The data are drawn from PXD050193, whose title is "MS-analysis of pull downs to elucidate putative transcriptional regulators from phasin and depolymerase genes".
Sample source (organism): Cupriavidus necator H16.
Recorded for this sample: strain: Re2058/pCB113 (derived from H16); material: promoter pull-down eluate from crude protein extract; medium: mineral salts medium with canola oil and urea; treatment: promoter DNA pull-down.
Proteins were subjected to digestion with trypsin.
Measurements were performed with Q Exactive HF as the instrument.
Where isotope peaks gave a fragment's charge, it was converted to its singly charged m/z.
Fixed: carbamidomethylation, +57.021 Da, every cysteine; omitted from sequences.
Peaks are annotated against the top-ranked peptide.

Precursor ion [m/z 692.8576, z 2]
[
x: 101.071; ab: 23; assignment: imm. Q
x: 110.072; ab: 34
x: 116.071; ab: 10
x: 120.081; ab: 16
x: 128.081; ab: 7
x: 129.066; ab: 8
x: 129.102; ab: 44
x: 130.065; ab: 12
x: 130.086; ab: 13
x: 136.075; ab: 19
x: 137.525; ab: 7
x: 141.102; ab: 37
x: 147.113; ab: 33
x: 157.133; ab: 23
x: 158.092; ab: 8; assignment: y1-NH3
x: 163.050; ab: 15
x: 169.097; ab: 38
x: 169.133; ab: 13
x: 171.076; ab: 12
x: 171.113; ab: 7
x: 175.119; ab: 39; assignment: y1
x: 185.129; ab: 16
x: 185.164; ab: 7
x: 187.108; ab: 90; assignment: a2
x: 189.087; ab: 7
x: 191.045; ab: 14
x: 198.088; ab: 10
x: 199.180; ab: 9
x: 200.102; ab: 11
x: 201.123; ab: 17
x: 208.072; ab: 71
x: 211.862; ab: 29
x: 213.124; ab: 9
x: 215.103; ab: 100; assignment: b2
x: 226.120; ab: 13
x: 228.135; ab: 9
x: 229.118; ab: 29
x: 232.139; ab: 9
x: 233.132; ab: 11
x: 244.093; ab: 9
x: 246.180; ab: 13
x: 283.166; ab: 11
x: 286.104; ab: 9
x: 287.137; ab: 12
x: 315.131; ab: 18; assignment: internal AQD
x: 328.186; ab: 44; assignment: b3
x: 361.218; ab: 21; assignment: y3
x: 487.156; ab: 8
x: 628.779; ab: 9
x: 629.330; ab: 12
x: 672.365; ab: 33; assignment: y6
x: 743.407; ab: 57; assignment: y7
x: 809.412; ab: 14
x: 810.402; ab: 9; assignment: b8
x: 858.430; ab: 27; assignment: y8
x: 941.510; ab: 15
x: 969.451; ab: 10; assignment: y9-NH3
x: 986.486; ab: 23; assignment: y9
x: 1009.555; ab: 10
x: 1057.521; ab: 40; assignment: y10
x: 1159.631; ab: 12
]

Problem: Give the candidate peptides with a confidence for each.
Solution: {"DVLAQDAPVDSVR": "confident"}

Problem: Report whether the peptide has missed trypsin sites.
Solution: It has none.

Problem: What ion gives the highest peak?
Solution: mz=215.103; ion=b2; description=the first 2 residues (DV), charge 1+